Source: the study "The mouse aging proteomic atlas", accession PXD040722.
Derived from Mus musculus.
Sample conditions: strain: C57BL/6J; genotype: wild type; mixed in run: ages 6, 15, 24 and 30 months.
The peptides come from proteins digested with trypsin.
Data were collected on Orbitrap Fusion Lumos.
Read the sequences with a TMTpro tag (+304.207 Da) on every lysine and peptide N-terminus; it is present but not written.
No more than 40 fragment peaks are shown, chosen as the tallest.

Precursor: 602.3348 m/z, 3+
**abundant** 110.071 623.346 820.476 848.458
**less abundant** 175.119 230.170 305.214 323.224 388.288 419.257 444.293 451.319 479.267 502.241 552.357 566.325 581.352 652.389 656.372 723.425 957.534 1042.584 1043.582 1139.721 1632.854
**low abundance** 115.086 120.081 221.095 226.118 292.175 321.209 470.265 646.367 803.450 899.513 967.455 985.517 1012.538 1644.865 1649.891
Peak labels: 175.119 = y1 +R, 444.293 = y4 +GVL, 581.352 = y5 +H, 652.389 = y6 +A, 723.425 = y7 +A, 820.476 = y8 +P, 957.534 = y9 +H, 479.267 = y9^2, 419.257 = b1 +N, 566.325 = b2 +F, 623.346 = b3 +G, 848.458 = b5 +PQ, 985.517 = b6 +H, 803.450 = y8-NH3, 226.118 = internal PQ, 110.071 = H immonium, 120.081 = F immonium, 305.214 = intact tag
Shortlist:
1. NFGPQHPAAHGVLR	0.99
Modified residues: only the fixed ones
Chemical formula: C75[13C]7H126N24[15N]2O20
Calculated monoisotopic mass: 1803.9817 Da
Mass error: +0.5 ppm
Share of listed intensity explained: 68%
Cleavages seen: 10 of 13
From protein: NADH dehydrogenase [ubiquinone] iron-sulfur protein 2, mitochondrial (Ndufs2, Q91WD5)
Taxon: Mus musculus
Order not shown by the fragments: P4-Q5, G11-L13